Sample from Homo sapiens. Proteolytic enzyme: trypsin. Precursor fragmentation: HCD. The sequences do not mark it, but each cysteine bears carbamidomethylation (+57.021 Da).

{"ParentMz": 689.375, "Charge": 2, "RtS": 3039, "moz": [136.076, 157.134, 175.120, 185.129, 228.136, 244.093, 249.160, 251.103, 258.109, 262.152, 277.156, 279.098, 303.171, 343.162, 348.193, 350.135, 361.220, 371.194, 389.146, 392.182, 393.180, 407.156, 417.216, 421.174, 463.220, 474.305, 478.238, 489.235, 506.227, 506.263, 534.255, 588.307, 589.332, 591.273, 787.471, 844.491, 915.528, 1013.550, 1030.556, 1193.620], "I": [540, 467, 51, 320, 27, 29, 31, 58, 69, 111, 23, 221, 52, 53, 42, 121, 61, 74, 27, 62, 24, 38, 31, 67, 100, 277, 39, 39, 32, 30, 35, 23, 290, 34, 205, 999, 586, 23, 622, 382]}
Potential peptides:
1. ALYN(deam)AGVVDLVSR (99%)
PTMs: deamidation on N4
Elemental formula: C61H100N16O20
Monoisotopic mass: 1376.7300 Da
Backbone bonds with an ion: 10 of 12
Taxon: Homo sapiens
Fragment annotation: 136.076 = immonium Y | 157.134 = a2 | 175.120 = y1 | 185.129 = b2 | 228.136 = int AGV | 244.093 = int N(deam)AG | 249.160 = int LY-28 | 251.103 = int YN(deam)-28 | 262.152 = y2 | 277.156 = int LY | 279.098 = int YN(deam) | 343.162 = int N(deam)AGV | 348.193 = b3 | 350.135 = int YN(deam)A | 361.220 = y3 | 371.194 = int GVVD | 392.182 = int LYN(deam) | 407.156 = int YN(deam)AG | 463.220 = b4 | 474.305 = y4 | 506.263 = a5 | 534.255 = b5 | 588.307 = y11-18(2+) | 589.332 = y5 | 787.471 = y7 | 844.491 = y8 | 915.528 = y9 | 1030.556 = y10 | 1193.620 = y11